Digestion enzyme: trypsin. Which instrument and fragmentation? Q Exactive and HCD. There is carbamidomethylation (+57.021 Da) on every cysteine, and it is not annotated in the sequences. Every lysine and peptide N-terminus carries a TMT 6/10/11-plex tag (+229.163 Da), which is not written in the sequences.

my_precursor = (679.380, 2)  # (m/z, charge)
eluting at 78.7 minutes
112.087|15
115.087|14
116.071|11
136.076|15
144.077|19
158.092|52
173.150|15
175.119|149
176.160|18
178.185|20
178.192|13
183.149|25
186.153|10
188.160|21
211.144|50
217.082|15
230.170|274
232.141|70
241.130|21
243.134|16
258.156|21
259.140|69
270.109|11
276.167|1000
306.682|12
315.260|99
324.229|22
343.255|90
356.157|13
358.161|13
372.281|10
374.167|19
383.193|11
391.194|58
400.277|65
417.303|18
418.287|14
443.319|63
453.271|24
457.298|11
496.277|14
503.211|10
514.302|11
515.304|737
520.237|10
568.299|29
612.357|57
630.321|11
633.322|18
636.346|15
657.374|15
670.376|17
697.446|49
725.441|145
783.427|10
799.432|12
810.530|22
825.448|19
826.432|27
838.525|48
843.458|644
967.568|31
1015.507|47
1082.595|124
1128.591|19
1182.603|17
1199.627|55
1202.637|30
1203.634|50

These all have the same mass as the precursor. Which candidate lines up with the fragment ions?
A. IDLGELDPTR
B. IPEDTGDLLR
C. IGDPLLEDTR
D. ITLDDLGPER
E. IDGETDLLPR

It's C: IGDPLLEDTR. Series b and y, matched ions: 5 for A, 3 for B, 15 for C, 3 for D and 5 for E.

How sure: confident
Peak annotations: R-NH3 immonium (112.087) | y1-NH3 (158.092) | y1 (175.119) | int. PL-CO (183.149) | int. PL (211.144) | int. DT (217.082) | tag ion (230.170) | int. LE (243.134) | y2-H2O (258.156) | y2-NH3 (259.140) | int. GDP (270.109) | y2 (276.167) | a1 (315.260) | int. PLL (324.229) | b1 (343.255) | int. LED (358.161) | a2 (372.281) | y3-NH3 (374.167) | int. GDPL (383.193) | y3 (391.194) | b2 (400.277) | int. PLLE (453.271) | y4-NH3 (503.211) | b3 (515.304) | y4 (520.237) | int. PLLED (568.299) | b4 (612.357) | y5 (633.322) | precursor-H2O++ (670.376) | a5 (697.446) | b5 (725.441) | a6 (810.530) | y7-H2O (825.448) | y7-NH3 (826.432) | b6 (838.525) | y7 (843.458) | b7 (967.568) | y9 (1015.507) | b8 (1082.595)